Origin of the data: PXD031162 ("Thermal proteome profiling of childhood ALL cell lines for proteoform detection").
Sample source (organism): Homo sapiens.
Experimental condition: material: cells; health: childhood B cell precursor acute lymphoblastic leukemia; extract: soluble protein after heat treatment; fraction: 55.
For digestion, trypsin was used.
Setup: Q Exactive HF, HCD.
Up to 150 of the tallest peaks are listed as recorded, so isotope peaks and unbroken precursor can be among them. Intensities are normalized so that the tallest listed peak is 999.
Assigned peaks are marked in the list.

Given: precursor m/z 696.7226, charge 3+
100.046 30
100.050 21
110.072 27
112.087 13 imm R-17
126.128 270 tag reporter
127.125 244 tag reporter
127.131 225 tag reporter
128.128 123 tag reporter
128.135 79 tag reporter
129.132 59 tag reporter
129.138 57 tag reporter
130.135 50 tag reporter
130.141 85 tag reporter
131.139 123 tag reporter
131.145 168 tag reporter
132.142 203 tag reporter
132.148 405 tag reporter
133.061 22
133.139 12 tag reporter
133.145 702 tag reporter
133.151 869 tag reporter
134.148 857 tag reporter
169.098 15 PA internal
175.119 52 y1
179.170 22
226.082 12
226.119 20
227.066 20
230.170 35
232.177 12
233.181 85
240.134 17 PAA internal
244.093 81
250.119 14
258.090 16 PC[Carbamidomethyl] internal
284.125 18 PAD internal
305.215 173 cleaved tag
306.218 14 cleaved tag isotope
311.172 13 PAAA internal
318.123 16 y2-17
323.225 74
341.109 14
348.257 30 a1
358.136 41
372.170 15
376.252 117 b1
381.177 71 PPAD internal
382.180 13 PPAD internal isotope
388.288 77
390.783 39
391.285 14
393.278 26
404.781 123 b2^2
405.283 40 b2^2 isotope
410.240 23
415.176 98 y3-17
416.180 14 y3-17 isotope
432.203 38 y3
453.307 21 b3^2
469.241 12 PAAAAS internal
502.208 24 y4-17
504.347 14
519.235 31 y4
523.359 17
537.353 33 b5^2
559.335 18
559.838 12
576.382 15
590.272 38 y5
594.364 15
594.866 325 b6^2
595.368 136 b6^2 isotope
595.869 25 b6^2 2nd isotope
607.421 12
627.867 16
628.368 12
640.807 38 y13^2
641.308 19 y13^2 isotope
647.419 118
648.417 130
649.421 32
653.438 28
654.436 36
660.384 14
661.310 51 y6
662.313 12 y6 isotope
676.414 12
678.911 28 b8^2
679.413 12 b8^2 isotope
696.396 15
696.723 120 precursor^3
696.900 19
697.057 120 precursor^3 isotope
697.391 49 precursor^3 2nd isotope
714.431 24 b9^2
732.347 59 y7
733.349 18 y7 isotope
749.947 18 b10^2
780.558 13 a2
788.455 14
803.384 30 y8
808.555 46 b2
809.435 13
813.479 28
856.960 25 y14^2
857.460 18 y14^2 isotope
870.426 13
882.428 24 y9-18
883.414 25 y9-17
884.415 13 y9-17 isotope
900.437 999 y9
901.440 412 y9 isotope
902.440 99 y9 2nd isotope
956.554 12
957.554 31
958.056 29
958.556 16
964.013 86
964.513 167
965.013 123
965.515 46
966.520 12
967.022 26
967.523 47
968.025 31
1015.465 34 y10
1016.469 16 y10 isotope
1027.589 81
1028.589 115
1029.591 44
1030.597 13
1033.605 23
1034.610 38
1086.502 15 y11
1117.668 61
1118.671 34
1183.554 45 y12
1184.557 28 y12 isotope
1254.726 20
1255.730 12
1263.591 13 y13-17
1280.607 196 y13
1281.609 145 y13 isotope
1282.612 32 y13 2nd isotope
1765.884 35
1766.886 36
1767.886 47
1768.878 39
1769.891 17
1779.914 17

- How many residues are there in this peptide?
  Residue count: 15.

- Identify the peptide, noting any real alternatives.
  [TMTpro]-AK[TMTpro]PPADPAAAASPC[Carbamidomethyl]R
Estimated confidence: secure, 99%

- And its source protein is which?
  Egl nine homolog 1 (EGLN1, Q9GZT9), residues 114 to 128.

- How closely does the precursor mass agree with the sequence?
  m/z calculated: 696.7220. Resulting error: +0.8 ppm.

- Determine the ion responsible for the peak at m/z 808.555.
  m/z 808.555 represents b2, namely the first 2 residues (AK), charge 1+.